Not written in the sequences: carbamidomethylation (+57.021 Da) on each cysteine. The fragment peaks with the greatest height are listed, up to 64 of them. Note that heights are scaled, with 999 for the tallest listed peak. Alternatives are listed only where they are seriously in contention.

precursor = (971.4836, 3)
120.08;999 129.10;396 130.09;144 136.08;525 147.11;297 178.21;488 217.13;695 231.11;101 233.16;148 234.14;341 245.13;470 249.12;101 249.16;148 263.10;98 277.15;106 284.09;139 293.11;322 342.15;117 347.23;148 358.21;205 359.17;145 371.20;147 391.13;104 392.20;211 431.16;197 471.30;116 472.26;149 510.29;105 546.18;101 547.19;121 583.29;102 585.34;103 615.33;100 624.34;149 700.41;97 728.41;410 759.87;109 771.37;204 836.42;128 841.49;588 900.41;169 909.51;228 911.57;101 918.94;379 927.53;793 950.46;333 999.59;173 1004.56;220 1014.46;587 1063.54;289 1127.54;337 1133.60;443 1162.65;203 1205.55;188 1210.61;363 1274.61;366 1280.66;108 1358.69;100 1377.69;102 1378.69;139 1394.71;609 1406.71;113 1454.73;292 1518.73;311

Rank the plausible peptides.
KQNPFLLYEFNPFFINEM[Oxidation]NYLSK (confidence 99%)

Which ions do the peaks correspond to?
147.11 y1; 234.14 y2; 347.23 y3; 510.29 y4; 624.34 y5; 771.37 y6; 900.41 y7; 1014.46 y8; 1127.54 y9; 1274.61 y10; 1518.73 y12; 759.87 y12^2; 371.20 b3; 615.33 b5; 728.41 b6; 841.49 b7; 1004.56 b8; 1133.60 b9; 1280.66 b10; 1394.71 b11; 129.10 y1-H2O; 130.09 y1-NH3; 836.42 y7-CH4SO; 950.46 y8-CH4SO; 1063.54 y9-CH4SO; 1210.61 y10-CH4SO; 1454.73 y12-CH4SO; 120.08 b2-H2O^2; 1377.69 b11-NH3; 700.41 a6; 217.13 internal PF-CO; 245.13 internal PF; 249.16 internal LY-CO; 277.15 internal LY; 293.11 internal YE; 358.21 internal PFL; 359.17 internal NPF; 391.13 internal NEM[Oxidation]; 392.20 internal PFF; 471.30 internal PFLL; 472.26 internal NPFL; 136.08 Imm-Y; 1378.69 b11-NH3 isotope

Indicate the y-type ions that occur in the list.
y1, y2, y3, y4, y5, y6, y7, y8, y9, y10 and y12.

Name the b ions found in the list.
b3, b5, b6, b7, b8, b9, b10 and b11.

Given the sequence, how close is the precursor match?
Computed m/z 971.4824, giving +1.2 ppm error.